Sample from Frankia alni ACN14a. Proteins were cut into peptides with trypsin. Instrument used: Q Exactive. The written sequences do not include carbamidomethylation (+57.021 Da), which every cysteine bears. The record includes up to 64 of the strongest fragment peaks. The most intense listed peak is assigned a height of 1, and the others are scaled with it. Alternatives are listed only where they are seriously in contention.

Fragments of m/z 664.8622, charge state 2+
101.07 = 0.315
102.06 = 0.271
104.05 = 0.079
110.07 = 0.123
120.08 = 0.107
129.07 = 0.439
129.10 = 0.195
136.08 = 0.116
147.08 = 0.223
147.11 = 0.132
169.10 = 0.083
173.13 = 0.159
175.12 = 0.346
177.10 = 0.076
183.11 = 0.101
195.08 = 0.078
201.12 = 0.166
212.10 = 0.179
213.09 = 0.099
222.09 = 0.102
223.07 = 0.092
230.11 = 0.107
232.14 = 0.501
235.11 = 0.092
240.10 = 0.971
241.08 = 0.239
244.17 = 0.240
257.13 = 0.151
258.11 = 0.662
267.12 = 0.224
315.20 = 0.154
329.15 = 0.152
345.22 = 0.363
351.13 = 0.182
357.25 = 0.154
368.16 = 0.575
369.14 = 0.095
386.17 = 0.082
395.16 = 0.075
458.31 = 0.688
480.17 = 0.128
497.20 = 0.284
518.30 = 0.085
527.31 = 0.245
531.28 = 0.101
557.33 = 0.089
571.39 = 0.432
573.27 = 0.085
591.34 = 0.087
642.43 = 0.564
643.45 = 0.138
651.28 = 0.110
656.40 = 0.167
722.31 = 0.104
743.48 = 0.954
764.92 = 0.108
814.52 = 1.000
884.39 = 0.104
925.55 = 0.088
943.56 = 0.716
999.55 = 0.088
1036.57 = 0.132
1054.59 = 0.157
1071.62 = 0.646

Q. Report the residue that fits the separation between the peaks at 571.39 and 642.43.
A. Gap 71.04: alanine (A), residue mass 71.04.

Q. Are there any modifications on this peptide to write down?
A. No, none to report.

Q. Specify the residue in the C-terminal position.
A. It is arginine (R).

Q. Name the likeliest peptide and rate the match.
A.
  EQQEATAILLGR (0.99)

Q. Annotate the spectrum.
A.
mz,ion
101.07,Imm-Q
102.06,a1
175.12,y1
230.11,a2
232.14,y2
240.10,b2-H2O
241.08,b2-NH3
257.13,internal QQ
258.11,b2
329.15,internal QEA
345.22,y3
368.16,b3-H2O
369.14,b3-NH3
386.17,b3
458.31,y4
497.20,b4-H2O
527.31,y10-H2O 2+
571.39,y5
591.34,y11-H2O 2+
642.43,y6
743.48,y7
814.52,y8
925.55,y9-H2O
943.56,y9
1054.59,y10-NH3
1071.62,y10

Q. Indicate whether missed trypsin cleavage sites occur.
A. Count: 0.

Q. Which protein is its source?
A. Bacterial bifunctional deaminase-reductase C-terminal domain-containing protein (FRAAL4173, Q0RI56), residues 48 to 59.

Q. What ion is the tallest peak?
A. The peak at m/z 814.52 comes from y8, that is, the last 8 residues (ATAILLGR), charge 1+.